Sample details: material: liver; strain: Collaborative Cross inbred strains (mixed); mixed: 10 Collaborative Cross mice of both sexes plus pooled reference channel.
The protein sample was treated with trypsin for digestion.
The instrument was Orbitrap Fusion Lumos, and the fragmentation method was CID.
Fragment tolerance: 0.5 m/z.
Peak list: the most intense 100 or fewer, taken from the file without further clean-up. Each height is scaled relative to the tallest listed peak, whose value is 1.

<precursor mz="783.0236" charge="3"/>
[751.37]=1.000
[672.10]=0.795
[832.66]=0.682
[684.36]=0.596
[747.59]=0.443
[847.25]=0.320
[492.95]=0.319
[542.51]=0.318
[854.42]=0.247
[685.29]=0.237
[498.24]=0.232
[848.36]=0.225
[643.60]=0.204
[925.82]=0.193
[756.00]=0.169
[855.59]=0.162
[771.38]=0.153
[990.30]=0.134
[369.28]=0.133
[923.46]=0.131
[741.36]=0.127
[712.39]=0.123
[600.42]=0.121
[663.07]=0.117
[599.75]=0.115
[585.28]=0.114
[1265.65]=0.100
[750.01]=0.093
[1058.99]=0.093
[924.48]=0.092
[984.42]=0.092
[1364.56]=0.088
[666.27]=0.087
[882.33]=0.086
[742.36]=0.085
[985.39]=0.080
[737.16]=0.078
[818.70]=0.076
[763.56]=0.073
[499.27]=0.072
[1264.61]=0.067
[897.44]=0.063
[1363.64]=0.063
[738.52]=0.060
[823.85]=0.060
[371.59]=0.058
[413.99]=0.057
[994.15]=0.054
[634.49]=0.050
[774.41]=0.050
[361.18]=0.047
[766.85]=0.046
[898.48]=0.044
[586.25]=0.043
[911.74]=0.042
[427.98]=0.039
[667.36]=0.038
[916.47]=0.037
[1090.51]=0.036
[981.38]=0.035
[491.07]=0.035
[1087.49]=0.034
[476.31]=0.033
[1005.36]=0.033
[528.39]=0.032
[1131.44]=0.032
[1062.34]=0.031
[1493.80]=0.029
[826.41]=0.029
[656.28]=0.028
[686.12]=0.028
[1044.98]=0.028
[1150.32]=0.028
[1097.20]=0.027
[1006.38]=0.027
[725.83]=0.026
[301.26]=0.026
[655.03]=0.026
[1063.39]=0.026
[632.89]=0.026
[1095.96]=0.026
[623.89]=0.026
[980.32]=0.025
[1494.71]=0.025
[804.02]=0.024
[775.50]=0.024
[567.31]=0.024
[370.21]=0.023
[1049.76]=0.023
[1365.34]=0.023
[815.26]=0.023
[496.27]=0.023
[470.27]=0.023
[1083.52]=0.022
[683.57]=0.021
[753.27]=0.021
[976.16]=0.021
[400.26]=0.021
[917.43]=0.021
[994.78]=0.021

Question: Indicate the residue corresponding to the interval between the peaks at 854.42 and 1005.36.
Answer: The separation is 150.94, consistent with cysteine (C) with trioxidation at residue mass 150.99.

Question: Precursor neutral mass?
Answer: 2346.049 Da, from (m/z − 1.00728) × 3.

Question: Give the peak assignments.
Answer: 369.28 y3 +HGR | 847.25 y6 +YWE | 984.42 y7 +H | 492.95 y7²⁺ | 1083.52 y8 +V | 542.51 y8²⁺ | 599.75 y9²⁺ +D | 643.60 y10²⁺ +S | 672.10 y11²⁺ +G | 747.59 y12²⁺ +C[Trioxidation] | 882.33 y15²⁺ +VGI | 361.18 b1 +[TMT6plex]-M | 585.28 b3 +HS | 741.36 b5 +VG | 854.42 b6 +I | 1005.36 b7 +C[Trioxidation] | 1264.61 b10 +GSD | 632.89 b10²⁺ | 1363.64 b11 +V | 990.30 b15²⁺ | 567.31 b3-H2O | 470.27 a2 | 498.24 y4 or b2 | 663.07 y17³⁺ or y11-H2O²⁺ | 666.27 y5-H2O or b4-H2O | 684.36 b4 or y5 | 832.66 y14²⁺ or b13²⁺ | 925.82 y16²⁺ or b14²⁺ | 370.21 y3 M+1 | 586.25 b3 M+1 | 848.36 y6 M+1 | 855.59 b6 M+1

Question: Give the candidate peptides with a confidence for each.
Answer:
#1 [TMT6plex]-MHSVGIC[Trioxidation]GSDVHYWEHGR - 90%

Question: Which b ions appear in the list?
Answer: b1, b3, b5, b6, b7, b10, b11 and b15.